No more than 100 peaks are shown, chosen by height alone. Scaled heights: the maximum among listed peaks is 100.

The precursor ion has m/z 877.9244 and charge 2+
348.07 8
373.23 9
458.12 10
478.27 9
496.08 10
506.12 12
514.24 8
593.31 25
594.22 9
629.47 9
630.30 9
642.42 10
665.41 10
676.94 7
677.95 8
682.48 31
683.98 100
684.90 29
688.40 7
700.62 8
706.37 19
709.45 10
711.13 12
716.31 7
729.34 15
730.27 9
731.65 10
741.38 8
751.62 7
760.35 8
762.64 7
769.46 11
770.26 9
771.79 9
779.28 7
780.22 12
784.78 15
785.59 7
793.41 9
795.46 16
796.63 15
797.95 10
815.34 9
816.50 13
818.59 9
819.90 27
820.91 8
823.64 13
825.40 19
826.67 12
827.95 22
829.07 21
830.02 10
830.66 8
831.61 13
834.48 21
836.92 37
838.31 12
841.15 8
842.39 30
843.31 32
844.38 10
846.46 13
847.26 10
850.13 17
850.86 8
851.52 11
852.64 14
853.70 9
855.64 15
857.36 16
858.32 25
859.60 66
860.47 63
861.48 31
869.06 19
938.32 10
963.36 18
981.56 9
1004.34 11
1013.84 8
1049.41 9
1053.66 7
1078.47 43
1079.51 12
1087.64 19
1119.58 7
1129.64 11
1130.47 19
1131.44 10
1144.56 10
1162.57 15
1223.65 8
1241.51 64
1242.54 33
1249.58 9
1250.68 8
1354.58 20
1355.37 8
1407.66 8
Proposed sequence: ESALLYDEQLSSASNK
Estimated confidence: 0.99
Competing matches: none
Mods: none | Monoisotopic mass: 1753.8370 Da | Precursor error: -1.6 ppm | Share of listed intensity explained: 25% | Bond coverage: 9 of 15 | Stretches of unproven order: E1-L4, S12-A13, S14-K16
Identified fragments:
m/z 1241.51: y11
m/z 1078.47: y10
m/z 1242.54: y11 M+1
m/z 593.31: y6
m/z 834.48: y8
m/z 1354.58: y12
m/z 869.06: precursor-H2O 2+
m/z 706.37: y7
m/z 963.36: y9
m/z 1162.57: b10
m/z 506.12: y5
m/z 1079.51: y10 M+1
m/z 1144.56: b10-H2O
m/z 594.22: y6 M+1
m/z 373.23: a4
m/z 1249.58: b11
m/z 1049.41: b9
m/z 1407.66: b13
m/z 514.24: b5
m/z 1250.68: b11 M+1
m/z 677.95: y12 2+
m/z 348.07: y3
m/z 1223.65: y11-H2O
m/z 688.40: y7-H2O

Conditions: Protease: trypsin. The technique used to fragment the peptides was CID. Fragment masses are of low resolution, good to about 0.5 m/z.